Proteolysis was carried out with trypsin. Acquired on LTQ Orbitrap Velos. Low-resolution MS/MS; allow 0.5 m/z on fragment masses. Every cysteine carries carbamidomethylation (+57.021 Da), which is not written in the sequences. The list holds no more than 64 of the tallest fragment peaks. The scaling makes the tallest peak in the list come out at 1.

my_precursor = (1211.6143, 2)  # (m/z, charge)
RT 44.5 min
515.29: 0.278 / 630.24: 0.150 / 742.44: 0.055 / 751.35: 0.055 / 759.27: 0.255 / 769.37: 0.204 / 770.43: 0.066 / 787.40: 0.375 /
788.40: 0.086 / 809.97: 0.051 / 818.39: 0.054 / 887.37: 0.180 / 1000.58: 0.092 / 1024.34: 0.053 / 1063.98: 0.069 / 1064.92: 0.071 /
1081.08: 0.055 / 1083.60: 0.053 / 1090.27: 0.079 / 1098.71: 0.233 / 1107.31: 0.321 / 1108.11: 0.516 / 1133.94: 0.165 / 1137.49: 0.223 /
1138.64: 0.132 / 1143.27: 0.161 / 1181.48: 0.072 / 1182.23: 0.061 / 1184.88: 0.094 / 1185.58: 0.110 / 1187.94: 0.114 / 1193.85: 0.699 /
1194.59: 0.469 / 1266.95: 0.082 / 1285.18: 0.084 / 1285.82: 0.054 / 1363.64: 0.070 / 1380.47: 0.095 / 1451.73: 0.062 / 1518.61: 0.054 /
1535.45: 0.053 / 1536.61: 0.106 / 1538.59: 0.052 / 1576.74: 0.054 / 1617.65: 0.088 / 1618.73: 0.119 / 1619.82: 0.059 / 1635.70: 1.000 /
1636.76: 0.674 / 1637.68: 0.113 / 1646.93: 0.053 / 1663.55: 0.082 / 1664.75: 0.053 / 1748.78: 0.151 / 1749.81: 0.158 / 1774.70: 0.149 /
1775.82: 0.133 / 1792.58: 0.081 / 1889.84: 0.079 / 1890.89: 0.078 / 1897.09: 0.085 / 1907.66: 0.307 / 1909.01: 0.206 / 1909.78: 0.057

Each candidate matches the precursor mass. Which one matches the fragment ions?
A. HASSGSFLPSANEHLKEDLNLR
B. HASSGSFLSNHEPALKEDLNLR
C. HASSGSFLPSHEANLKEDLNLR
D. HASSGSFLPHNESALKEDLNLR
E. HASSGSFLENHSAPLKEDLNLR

The answer is HASSGSFLPSANEHLKEDLNLR, option A. In terms of matched b and y ions, the counts are 22 for A, 16 for B, 20 for C, 17 for D and 16 for E.

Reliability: 99%
Fragment assignments: 515.29 = y4; 630.24 = y5; 759.27 = y6; 769.37 = b8-H2O; 770.43 = b8-H2O+i; 787.40 = b8; 788.40 = b8+i; 818.39 = y14^2; 887.37 = y7; 1000.58 = y8; 1024.34 = b11-H2O; 1063.98 = y19^2; 1107.31 = y20^2; 1133.94 = y21-H2O^2; 1137.49 = y9; 1138.64 = y9+i; 1143.27 = y21^2; 1363.64 = y11-NH3; 1380.47 = y11; 1451.73 = y12; 1518.61 = b15-NH3; 1538.59 = y13; 1617.65 = y14-H2O; 1618.73 = y14-NH3; 1619.82 = y14-NH3+i; 1635.70 = y14; 1636.76 = y14+i; 1663.55 = b16; 1664.75 = b16+i; 1748.78 = y15; 1749.81 = y15+i; 1774.70 = b17-H2O; 1775.82 = b17-H2O+i; 1889.84 = b18-H2O; 1907.66 = b18